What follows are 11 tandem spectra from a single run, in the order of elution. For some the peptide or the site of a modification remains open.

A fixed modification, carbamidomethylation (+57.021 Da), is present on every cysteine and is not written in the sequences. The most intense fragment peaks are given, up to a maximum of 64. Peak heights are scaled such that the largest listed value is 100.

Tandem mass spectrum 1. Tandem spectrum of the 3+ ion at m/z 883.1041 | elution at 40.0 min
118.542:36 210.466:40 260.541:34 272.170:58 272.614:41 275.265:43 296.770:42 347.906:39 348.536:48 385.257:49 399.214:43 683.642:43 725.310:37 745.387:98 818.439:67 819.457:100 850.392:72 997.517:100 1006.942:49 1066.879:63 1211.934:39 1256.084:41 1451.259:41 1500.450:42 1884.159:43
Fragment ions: 272.170 -> y2; 385.257 -> y3; 399.214 -> b5; 997.517 -> y8
Ranking:
  RGGGAPQQQQQQ[+0.9840]QQQPQQQMLPR picked at isotope +1 (10%)
  RGGGAPQQQQQQQQQ[+0.9840]PQQQMLPR picked at isotope +1 (10%)
  RGGGAPQQQQQQQ[+0.9840]QQPQQQMLPR picked at isotope +1 (5%)
  RGGGAPQQQQQQQQ[+0.9840]QPQQQMLPR picked at isotope +1 (5%)
Observed mass: 2646.290 Da (M+1 peak)

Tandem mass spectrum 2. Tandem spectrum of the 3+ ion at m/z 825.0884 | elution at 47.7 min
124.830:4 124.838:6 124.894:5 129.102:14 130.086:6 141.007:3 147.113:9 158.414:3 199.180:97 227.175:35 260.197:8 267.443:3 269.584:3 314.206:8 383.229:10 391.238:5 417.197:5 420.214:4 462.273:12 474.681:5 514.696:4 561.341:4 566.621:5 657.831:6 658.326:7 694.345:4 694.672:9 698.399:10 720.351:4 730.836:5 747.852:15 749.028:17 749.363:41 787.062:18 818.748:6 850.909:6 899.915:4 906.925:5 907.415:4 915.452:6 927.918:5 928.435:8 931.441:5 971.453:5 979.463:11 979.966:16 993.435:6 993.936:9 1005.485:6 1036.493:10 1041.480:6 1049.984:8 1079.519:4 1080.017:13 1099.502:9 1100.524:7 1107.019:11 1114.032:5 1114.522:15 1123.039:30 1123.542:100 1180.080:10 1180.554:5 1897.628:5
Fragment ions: 129.102 -> y1-H2O; 130.086 -> y1-NH3; 147.113 -> y1; 199.180 -> a2; 227.175 -> b2; 260.197 -> y2; 314.206 -> b3; 383.229 -> b4-H2O; 391.238 -> y3; 417.197 -> int(SSIE); 462.273 -> y4; 561.341 -> y5; 657.831 -> y12 2+; 698.399 -> y6; 749.028 -> y20 3+; 749.363 -> y20 3+ isotope; 818.748 -> parent-NH3 3+; 850.909 -> y15 2+; 979.463 -> y17 2+; 979.966 -> y17 2+ isotope; 1005.485 -> b18 2+; 1079.519 -> y19 2+; 1080.017 -> y19 2+ isotope; 1099.502 -> y10; 1114.032 -> y20-H2O 2+; 1114.522 -> y20-NH3 2+; 1123.039 -> y20 2+; 1123.542 -> y20 2+ isotope
Ranking:
  IISSIEQKEESKGNDDHVAMIK picked at isotope +2 (90%)
  IISSIEQ[+0.9840]KEESKGNDDHVAMIK picked at isotope +1 (5%)
Share of listed intensity explained: 69% | Cleavages seen: 12 of 21 | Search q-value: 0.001 | Protein's organism: Marchantia polymorpha | Observed mass: 2472.243 Da (M+2 peak)

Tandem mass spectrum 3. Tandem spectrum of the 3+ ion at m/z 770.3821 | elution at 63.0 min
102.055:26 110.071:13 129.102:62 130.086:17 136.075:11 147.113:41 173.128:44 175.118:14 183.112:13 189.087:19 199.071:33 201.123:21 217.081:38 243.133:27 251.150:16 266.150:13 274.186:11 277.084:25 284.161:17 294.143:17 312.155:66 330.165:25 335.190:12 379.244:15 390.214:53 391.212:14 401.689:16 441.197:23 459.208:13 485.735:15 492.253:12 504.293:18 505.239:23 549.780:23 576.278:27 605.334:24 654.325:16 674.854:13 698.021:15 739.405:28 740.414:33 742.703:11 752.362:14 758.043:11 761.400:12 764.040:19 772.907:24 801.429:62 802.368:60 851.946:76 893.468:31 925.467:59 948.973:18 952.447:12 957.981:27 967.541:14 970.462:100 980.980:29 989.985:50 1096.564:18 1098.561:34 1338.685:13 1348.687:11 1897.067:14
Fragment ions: 102.055 -> E immonium; 173.128 -> a2; 175.118 -> y1; 183.112 -> b2-H2O; 201.123 -> b2; 274.186 -> y2; 312.155 -> b3-H2O; 330.165 -> b3; 441.197 -> b4-H2O; 459.208 -> b4
Ranking:
  TVEEASN[+0.9840]AMALDGIIFEGVSVR (30%)
  TVEEASNAMALDGIIFEGVSVR picked at isotope +1 (10%)
Observed mass: 2308.124 Da

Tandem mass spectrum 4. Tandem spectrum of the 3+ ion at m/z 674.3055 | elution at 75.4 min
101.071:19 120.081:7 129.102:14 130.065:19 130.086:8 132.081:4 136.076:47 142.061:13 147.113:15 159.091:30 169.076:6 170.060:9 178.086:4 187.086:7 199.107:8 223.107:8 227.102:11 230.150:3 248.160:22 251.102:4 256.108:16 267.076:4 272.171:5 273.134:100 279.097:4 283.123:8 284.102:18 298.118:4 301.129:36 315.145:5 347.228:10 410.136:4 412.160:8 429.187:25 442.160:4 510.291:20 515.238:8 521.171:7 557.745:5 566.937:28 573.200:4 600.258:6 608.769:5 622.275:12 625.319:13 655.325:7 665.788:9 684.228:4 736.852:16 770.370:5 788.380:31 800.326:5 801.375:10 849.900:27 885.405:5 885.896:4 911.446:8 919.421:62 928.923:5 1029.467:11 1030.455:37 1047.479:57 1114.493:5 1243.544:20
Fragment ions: 101.071 -> Q immonium; 120.081 -> F immonium; 129.102 -> y1-H2O; 130.086 -> y1-NH3; 136.076 -> Y immonium; 147.113 -> y1; 223.107 -> a2; 251.102 -> b2; 885.405 -> y14 2+; 911.446 -> y7; 928.923 -> y15 2+
Ranking:
  YSTEFQSHEPEFDYLK picked at isotope +1 (85%)
Share of listed intensity explained: 15% | Cleavages seen: 4 of 15 | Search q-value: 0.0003 | Observed mass: 2019.895 Da (M+1 peak)

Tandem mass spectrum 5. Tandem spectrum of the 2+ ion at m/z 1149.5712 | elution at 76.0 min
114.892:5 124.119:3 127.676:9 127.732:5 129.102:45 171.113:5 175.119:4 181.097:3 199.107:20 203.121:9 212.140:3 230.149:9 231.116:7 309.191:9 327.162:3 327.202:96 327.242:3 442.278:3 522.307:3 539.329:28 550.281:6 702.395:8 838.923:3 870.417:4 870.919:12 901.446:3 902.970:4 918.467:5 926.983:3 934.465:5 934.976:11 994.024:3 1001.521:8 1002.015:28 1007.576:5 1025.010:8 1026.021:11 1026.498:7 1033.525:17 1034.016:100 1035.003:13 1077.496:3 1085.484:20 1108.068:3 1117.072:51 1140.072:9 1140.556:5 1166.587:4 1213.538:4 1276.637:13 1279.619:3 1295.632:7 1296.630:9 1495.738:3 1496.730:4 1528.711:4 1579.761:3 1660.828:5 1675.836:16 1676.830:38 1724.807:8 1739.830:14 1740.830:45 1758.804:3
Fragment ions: 175.119 -> y1; 203.121 -> a2; 231.116 -> b2; 442.278 -> y4; 522.307 -> y5-NH3; 539.329 -> y5; 702.395 -> y6; 870.417 -> y15 2+; 870.919 -> y15 2+ isotope; 901.446 -> y8-NH3; 918.467 -> y8; 934.465 -> y16 2+; 1001.521 -> b9; 1025.010 -> y18-NH3 2+; 1033.525 -> y18 2+; 1140.072 -> parent-NH3 2+; 1166.587 -> y10; 1295.632 -> y11; 1296.630 -> y11 isotope; 1495.738 -> y13; 1496.730 -> y13 isotope; 1675.836 -> y15-CH4SO; 1676.830 -> y15-CH4SO isotope; 1739.830 -> y15; 1740.830 -> y15 isotope
Ranking:
  MVPTKPM[+15.9949]TVETFSEYPPLGR picked at isotope +2 (98%)
Share of listed intensity explained: 34% | Cleavages seen: 11 of 19 | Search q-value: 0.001 | Observed mass: 2297.128 Da (M+2 peak)

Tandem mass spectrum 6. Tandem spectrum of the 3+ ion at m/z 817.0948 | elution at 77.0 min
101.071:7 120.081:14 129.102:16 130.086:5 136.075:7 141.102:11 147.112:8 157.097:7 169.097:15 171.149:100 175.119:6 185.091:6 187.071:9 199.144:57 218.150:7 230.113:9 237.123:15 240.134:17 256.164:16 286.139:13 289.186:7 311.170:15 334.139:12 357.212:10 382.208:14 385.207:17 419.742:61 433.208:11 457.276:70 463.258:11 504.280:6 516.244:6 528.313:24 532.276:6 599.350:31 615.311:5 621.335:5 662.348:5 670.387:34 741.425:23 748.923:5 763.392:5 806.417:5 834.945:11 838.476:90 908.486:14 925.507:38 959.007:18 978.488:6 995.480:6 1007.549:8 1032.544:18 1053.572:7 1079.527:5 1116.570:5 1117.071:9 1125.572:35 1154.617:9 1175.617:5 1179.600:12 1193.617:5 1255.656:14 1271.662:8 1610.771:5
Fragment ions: 101.071 -> Q immonium; 120.081 -> F immonium; 129.102 -> y1-H2O; 130.086 -> y1-NH3; 141.102 -> int(PA-CO); 147.112 -> y1; 157.097 -> int(VG); 169.097 -> int(PA); 171.149 -> a2; 185.091 -> int(SP); 187.071 -> int(GE); 199.144 -> b2; 218.150 -> y2; 230.113 -> int(TQ); 240.134 -> int(PAA); 256.164 -> b3; 286.139 -> int(VGE); 289.186 -> y3; 311.170 -> int(PAAA); 334.139 -> int(GEF); 357.212 -> a4; 382.208 -> int(PAAAA); 385.207 -> b4; 419.742 -> y10 2+; 433.208 -> int(VGEF); 457.276 -> y5; 463.258 -> y11 2+; 504.280 -> a5; 528.313 -> y6; 532.276 -> b5; 599.350 -> y7; 615.311 -> b6-H2O; 670.387 -> y8; 741.425 -> y9; 748.923 -> y16 2+; 834.945 -> y18 2+; 838.476 -> y10; 908.486 -> y19 2+; 925.507 -> y11; 959.007 -> y20 2+; 1032.544 -> y21 2+; 1053.572 -> y12; 1116.570 -> y23-H2O 2+; 1117.071 -> y23-H2O 2+ isotope; 1125.572 -> y23 2+; 1154.617 -> y13; 1175.617 -> b11-H2O; 1193.617 -> b11; 1255.656 -> y14
Ranking:
  VVGEFTFGDKLTTQSPAAAAPAAAK picked at isotope +1 (99%)
Share of listed intensity explained: 90% | Cleavages seen: 20 of 24 | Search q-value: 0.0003 | Observed mass: 2448.263 Da (M+1 peak)

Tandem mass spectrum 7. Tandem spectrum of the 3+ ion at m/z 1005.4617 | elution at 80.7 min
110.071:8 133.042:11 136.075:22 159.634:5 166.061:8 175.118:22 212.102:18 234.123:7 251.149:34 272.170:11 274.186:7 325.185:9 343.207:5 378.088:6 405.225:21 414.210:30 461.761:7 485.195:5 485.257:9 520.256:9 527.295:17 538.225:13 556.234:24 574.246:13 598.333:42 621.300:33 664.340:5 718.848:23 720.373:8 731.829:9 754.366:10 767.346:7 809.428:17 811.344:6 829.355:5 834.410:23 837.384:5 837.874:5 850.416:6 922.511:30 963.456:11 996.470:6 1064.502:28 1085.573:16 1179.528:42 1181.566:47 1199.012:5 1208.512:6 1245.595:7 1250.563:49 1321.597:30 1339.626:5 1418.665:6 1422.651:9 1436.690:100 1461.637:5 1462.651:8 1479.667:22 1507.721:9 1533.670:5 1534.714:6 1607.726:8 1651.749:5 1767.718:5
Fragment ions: 110.071 -> H immonium; 133.042 -> C(cam) immonium; 136.075 -> Y immonium; 175.118 -> y1; 212.102 -> int(PN); 251.149 -> b2; 274.186 -> y2; 325.185 -> int(PNI); 378.088 -> int(CCG); 405.225 -> y3; 414.210 -> b3; 461.761 -> b8 2+; 520.256 -> y4; 527.295 -> b4; 598.333 -> b5; 621.300 -> y5; 720.373 -> y6; 731.829 -> b12 2+; 767.346 -> b13 2+; 809.428 -> b7; 834.410 -> y7; 837.384 -> b15-H2O 2+; 837.874 -> b15-NH3 2+; 922.511 -> b8; 963.456 -> y8; 1064.502 -> y9; 1085.573 -> b9; 1179.528 -> y10; 1199.012 -> y22-H2O 2+; 1245.595 -> b10; 1250.563 -> y11; 1321.597 -> y12; 1422.651 -> y13; 1462.651 -> b12; 1479.667 -> y14; 1607.726 -> y16
Ranking:
  IHYIAPNIYCCGAGTAADTENVTDMVR picked at isotope +2 (99%)
Share of listed intensity explained: 64% | Cleavages seen: 24 of 26 | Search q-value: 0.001 | Protein's organism: Marchantia polymorpha | Observed mass: 3013.363 Da (M+2 peak)

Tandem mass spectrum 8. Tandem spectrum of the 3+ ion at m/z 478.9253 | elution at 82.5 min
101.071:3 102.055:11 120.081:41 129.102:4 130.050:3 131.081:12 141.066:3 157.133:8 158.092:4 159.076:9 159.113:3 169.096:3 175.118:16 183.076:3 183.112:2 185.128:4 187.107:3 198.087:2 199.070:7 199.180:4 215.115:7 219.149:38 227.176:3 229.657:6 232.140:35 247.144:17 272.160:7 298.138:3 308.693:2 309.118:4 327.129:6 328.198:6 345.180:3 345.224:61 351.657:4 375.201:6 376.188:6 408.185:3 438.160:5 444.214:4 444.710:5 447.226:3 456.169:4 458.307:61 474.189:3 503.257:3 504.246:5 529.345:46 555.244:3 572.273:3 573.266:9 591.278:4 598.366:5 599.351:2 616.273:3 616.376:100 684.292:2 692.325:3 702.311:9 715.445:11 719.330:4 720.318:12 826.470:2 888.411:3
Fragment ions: 102.055 -> E immonium; 120.081 -> F immonium; 131.081 -> int(SA-CO); 141.066 -> int(SA-H2O); 157.133 -> int(AL-CO); 158.092 -> y1-NH3; 159.076 -> int(SA); 159.113 -> int(VS-CO); 169.096 -> int(VS-H2O); 175.118 -> y1; 185.128 -> int(AL); 187.107 -> int(VS); 199.180 -> int(LL-CO); 215.115 -> y2-NH3; 219.149 -> a2; 227.176 -> int(LL); 229.657 -> y4 2+; 232.140 -> y2; 247.144 -> b2; 272.160 -> int(SAL); 308.693 -> y6 2+; 328.198 -> y3-NH3; 345.224 -> y3; 376.188 -> b3; 447.226 -> b4; 458.307 -> y4; 504.246 -> b5; 529.345 -> y5; 573.266 -> b6-H2O; 591.278 -> b6; 598.366 -> y6-H2O; 599.351 -> y6-NH3; 616.376 -> y6; 692.325 -> a7; 702.311 -> b7-H2O; 715.445 -> y7; 720.318 -> b7; 826.470 -> y8-H2O; 888.411 -> b9-H2O
Ranking:
  FVQ[+0.9840]AGSEVSALLGR (95%)
Share of listed intensity explained: 86% | Cleavages seen: 12 of 13 | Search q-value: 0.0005 | Protein's organism: Marchantia polymorpha | Observed mass: 1433.754 Da

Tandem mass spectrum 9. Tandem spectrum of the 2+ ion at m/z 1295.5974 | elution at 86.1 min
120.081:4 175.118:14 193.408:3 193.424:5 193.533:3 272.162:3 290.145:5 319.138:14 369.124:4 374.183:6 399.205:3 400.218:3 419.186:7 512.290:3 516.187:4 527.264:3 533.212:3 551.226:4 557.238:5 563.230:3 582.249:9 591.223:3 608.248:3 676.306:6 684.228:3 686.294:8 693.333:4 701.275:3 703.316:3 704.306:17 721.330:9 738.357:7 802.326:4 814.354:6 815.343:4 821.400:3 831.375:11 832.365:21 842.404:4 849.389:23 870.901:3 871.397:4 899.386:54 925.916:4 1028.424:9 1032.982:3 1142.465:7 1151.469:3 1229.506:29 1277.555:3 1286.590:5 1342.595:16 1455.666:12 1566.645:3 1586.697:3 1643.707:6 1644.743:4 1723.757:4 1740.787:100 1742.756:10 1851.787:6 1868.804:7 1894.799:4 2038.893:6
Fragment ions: 120.081 -> F immonium; 175.118 -> y1; 290.145 -> y2; 319.138 -> b3; 399.205 -> int(PGMI); 400.218 -> int(TGLQ); 419.186 -> y3; 512.290 -> int(PGMII); 533.212 -> b5-H2O; 551.226 -> b5; 582.249 -> y4; 591.223 -> b6-NH3; 608.248 -> b6; 693.333 -> a7; 703.316 -> b7-H2O; 704.306 -> b7-NH3; 721.330 -> b7; 802.326 -> y6; 831.375 -> b8-H2O; 832.365 -> b8-NH3; 849.389 -> b8; 870.901 -> y15 2+; 871.397 -> y15 2+ isotope; 899.386 -> y7; 925.916 -> y16-H2O 2+; 1028.424 -> y8; 1142.465 -> y9; 1229.506 -> y10; 1286.590 -> parent-NH3 2+; 1342.595 -> y11; 1455.666 -> y12; 1586.697 -> y13; 1643.707 -> y14; 1723.757 -> y15-NH3; 1740.787 -> y15; 1851.787 -> y16-NH3
Ranking:
  FGNMTGLQPGMIISNEPGYYEDR picked at isotope +1 (99%)
Share of listed intensity explained: 77% | Cleavages seen: 18 of 22 | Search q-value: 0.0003 | Observed mass: 2589.180 Da (M+1 peak)

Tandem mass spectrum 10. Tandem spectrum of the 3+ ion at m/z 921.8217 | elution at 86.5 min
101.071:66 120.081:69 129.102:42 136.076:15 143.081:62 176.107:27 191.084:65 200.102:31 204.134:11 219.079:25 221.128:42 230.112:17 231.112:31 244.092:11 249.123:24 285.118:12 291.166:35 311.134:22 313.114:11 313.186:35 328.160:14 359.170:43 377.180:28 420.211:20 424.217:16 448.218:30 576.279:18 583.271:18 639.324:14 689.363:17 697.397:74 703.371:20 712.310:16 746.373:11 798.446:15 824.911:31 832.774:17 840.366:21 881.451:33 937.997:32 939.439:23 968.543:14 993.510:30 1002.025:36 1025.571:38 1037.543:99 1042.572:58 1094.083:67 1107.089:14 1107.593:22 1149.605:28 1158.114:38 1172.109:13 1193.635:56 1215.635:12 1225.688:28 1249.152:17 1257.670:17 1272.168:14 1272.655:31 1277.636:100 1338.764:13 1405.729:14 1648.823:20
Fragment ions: 101.071 -> Q immonium; 120.081 -> F immonium; 129.102 -> y1-H2O; 136.076 -> Y immonium; 200.102 -> int(QA); 204.134 -> y2; 221.128 -> a2; 230.112 -> int(TQ); 231.112 -> b2-H2O; 244.092 -> int(NE); 249.123 -> b2; 291.166 -> y3; 313.186 -> int(AQL); 328.160 -> int(QAQ); 359.170 -> b3-H2O; 377.180 -> b3; 420.211 -> y4; 448.218 -> b4; 576.279 -> b5; 583.271 -> y5; 639.324 -> y11 2+; 689.363 -> b6; 703.371 -> y12 2+; 712.310 -> y6; 824.911 -> y14 2+; 840.366 -> y7; 881.451 -> y15 2+; 937.997 -> y16 2+; 939.439 -> y8; 993.510 -> y17-NH3 2+; 1002.025 -> y17 2+; 1037.543 -> y18 2+; 1094.083 -> y19 2+; 1149.605 -> y20-NH3 2+; 1158.114 -> y20 2+; 1172.109 -> b20 2+; 1193.635 -> y21 2+; 1249.152 -> y22-NH3 2+; 1257.670 -> y22 2+; 1277.636 -> y11; 1405.729 -> y12; 1648.823 -> y14
Ranking:
  FTQAQLAQLINEKPQIVQEYESGK picked at isotope +1 (99%)
Share of listed intensity explained: 69% | Cleavages seen: 18 of 23 | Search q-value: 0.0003 | Protein's organism: Marchantia polymorpha | Observed mass: 2762.443 Da (M+1 peak)

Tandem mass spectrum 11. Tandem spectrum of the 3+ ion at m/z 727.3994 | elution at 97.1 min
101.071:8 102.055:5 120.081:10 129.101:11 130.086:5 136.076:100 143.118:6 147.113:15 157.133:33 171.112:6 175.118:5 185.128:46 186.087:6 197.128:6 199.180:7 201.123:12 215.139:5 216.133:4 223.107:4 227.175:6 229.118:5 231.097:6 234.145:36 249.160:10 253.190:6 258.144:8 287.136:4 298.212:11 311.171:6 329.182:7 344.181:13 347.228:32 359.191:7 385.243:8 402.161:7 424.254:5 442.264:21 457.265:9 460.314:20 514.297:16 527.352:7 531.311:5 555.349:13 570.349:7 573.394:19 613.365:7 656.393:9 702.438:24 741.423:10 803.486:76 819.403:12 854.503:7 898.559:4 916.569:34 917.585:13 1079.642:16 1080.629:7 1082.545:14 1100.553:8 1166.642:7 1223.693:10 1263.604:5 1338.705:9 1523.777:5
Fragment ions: 101.071 -> Q immonium; 102.055 -> E immonium; 129.101 -> y1-H2O; 130.086 -> y1-NH3; 136.076 -> Y immonium; 143.118 -> int(GI-CO); 147.113 -> y1; 157.133 -> a2; 171.112 -> int(GI); 185.128 -> b2; 186.087 -> int(GQ); 197.128 -> int(IT-H2O); 199.180 -> int(LI-CO); 201.123 -> int(IS); 215.139 -> int(IT); 216.133 -> y2-H2O; 227.175 -> int(LI); 231.097 -> int(TE); 234.145 -> y2; 258.144 -> int(ISG); 287.136 -> int(TGQ); 298.212 -> b3; 329.182 -> int(GITG); 344.181 -> int(LTE); 347.228 -> y3; 359.191 -> int(SGIT); 385.243 -> b4; 402.161 -> int(TGQD); 424.254 -> b5-H2O; 442.264 -> b5; 457.265 -> int(LTEL); 460.314 -> y4; 527.352 -> a6; 531.311 -> y9-H2O 2+; 555.349 -> b6; 573.394 -> y5; 656.393 -> b7; 702.438 -> y6; 803.486 -> y7; 898.559 -> y8-H2O; 916.569 -> y8; 1079.642 -> y9; 1082.545 -> b12-H2O; 1100.553 -> b12; 1223.693 -> y11; 1263.604 -> b13; 1338.705 -> y12; 1523.777 -> y14
Ranking:
  ALISGITGQDGSYLTELLLSK picked at isotope +1 (99%)
Share of listed intensity explained: 85% | Cleavages seen: 17 of 20 | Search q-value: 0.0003 | Observed mass: 2179.176 Da (M+1 peak)

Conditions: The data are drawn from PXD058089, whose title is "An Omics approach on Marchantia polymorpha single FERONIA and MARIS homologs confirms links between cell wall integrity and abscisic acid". The sample under study is from Marchantia polymorpha. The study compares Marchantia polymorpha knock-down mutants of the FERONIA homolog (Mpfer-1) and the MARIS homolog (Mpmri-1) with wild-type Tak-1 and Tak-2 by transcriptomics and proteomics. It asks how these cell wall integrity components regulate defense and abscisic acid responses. Proteolysis: trypsin. Spectra were recorded on Q Exactive Plus using HCD fragmentation.